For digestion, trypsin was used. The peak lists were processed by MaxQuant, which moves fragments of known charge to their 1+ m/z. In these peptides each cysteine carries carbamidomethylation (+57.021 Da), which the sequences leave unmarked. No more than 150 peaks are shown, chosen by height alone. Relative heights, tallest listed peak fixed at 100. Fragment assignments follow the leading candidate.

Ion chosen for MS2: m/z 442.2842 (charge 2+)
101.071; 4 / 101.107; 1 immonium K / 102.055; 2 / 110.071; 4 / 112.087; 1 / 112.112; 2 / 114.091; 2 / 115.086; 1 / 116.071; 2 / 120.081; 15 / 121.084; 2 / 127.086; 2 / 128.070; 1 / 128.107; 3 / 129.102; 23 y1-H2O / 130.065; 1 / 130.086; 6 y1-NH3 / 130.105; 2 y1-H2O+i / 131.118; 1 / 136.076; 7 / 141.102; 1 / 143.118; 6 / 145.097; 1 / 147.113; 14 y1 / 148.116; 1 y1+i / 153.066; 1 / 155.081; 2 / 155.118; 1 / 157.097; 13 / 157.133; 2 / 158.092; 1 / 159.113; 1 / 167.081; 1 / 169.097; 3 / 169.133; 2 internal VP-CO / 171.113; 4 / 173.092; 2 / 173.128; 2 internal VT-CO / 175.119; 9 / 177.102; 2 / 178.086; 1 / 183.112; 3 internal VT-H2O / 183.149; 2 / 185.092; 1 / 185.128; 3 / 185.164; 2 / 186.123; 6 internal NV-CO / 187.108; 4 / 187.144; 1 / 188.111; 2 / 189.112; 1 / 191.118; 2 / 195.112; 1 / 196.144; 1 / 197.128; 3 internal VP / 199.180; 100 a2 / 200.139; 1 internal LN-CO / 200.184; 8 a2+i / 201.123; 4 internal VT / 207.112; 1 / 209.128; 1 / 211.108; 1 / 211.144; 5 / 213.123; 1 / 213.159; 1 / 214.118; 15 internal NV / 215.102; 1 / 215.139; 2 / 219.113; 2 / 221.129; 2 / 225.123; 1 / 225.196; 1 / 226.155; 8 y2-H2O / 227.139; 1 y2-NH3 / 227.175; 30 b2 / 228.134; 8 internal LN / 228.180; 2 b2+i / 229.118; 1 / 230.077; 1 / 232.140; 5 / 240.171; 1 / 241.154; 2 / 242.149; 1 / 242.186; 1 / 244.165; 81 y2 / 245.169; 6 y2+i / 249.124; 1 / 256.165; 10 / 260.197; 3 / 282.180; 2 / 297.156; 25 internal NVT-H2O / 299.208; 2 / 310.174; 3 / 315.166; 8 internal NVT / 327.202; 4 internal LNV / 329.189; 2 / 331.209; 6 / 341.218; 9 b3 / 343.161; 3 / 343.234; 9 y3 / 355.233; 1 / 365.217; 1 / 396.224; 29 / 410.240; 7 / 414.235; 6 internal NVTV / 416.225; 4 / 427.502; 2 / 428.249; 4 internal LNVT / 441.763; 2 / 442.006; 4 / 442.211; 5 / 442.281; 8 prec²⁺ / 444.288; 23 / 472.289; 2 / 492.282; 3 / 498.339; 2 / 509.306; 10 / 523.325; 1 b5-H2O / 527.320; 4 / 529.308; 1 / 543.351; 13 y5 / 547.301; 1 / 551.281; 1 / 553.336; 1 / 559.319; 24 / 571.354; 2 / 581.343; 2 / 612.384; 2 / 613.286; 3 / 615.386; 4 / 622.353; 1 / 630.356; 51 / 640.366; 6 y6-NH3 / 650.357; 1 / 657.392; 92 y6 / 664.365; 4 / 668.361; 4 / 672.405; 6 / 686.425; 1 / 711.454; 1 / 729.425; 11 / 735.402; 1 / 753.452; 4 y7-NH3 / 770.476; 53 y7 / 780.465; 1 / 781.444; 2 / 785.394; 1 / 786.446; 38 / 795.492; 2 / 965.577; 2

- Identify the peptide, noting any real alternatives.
  ILNVTVPK (confidence 99%)

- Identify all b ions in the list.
  b2 and b3.

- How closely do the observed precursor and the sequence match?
  Referenced to the computed m/z of 442.2842, the error is 0.0 ppm.

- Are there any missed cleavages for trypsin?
  None were missed.